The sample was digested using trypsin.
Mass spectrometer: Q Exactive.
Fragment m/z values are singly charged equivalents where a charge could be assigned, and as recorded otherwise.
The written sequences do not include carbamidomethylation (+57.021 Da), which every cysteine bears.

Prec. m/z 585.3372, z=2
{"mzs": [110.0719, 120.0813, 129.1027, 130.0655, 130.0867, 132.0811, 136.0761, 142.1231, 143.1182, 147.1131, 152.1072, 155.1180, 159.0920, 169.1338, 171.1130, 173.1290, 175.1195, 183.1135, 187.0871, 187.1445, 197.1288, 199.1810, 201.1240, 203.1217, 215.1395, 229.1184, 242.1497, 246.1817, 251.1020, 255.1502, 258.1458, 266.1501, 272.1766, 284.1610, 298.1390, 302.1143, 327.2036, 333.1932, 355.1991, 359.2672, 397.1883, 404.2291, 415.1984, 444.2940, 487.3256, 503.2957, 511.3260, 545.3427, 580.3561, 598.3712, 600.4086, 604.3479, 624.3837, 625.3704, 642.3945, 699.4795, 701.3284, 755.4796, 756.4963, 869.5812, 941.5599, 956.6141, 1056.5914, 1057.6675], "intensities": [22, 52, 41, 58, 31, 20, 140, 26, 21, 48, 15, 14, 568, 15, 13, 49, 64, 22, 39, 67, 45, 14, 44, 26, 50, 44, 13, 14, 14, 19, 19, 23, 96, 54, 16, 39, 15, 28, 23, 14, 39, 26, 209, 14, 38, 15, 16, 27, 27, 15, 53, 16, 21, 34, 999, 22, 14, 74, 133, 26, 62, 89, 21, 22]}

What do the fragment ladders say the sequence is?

Precursor record: m/z 585.3372 | charge 2+ | neutral mass 1168.660 Da.

y series | from C-terminus | start H2O + H+ (19.018):
y1 175.1195: +156.1017 = R
y? 444.2940: +269.1745 = possibly L/I + R
y? 545.3427: +101.0487 = T
y? 642.3945: +97.0518 = P
y? 755.4796: +113.0851 = L/I
y? 941.5599: +186.0803 = W
y? 1056.5914: +115.0315 = D
From the last y ion to the whole peptide (MH+): 113.08 = L/I

With a proton (1.007) as the starting point, the b ladder from the N-terminus reads:
b2 229.1184: +228.1111 = possibly D + L/I, or E + V, or M + P
b3 415.1984: +186.0800 = W

The steps fix LDWLPT[gap 269.1745]R, where a mass stands for residues that they leave open. L = Leu or Ile.

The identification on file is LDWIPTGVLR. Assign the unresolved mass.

269.1745 = GVL (calculated 269.174)
The whole peptide comes to 1168.660 Da, against 1168.660 measured.

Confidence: near certain
Peak assignments: {"imm(W)": 159.0920, "y1": 175.1195, "a2": 201.1240, "b2": 229.1184, "int. TGV": 258.1458, "int. DW": 302.1143, "int. PTGV": 355.1991, "b3-H2O": 397.1883, "b3": 415.1984, "y4": 444.2940, "y5": 545.3427, "y6-H2O": 624.3837, "y6-NH3": 625.3704, "y6": 642.3945, "y7": 755.4796, "y8": 941.5599, "y9": 1056.5914}